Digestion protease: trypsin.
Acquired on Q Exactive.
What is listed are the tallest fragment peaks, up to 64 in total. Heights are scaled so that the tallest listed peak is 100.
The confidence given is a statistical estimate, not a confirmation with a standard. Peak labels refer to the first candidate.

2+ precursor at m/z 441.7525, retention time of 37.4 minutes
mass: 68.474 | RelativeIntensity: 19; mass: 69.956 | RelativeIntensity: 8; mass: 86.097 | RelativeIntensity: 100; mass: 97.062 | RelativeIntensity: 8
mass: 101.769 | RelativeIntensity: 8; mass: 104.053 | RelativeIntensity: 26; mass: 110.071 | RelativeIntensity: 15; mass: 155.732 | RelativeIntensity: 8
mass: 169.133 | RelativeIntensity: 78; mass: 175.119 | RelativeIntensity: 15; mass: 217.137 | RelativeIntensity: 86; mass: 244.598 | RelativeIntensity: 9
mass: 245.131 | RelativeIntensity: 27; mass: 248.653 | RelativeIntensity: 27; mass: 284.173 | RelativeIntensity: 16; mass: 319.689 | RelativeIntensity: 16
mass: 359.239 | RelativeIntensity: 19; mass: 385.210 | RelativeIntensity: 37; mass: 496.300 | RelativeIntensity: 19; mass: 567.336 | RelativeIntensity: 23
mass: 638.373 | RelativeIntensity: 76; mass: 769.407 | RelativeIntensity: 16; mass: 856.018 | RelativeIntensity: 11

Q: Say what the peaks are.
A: {"imm. L/I": 86.097, "a2+": 217.137, "y6+": 638.373, "y7++": 385.210, "y4++": 248.653, "b2+": 245.131, "imm. M": 104.053, "y5+": 567.336, "y3+": 359.239, "y4+": 496.300, "y5++": 284.173, "y6++": 319.689, "y7+": 769.407, "imm. H": 110.071, "y1+": 175.119}

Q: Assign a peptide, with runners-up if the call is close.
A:
1. IMAAHALR, very high

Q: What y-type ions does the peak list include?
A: y1, y3, y4, y5, y6 and y7.

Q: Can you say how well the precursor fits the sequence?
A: -0.1 ppm, based on a calculated m/z of 441.7525.

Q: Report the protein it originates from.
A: Pseudouridylate synthase RPUSD4, mitochondrial (LtaPh_0102800, A0A640K7I0, Leishmania tarentolae), residues 324 to 331; the same sequence is also encoded elsewhere (other genes: 3).

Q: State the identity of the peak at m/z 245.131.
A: The m/z 245.131 peak is b2+, meaning the first 2 residues (IM), charge 1+.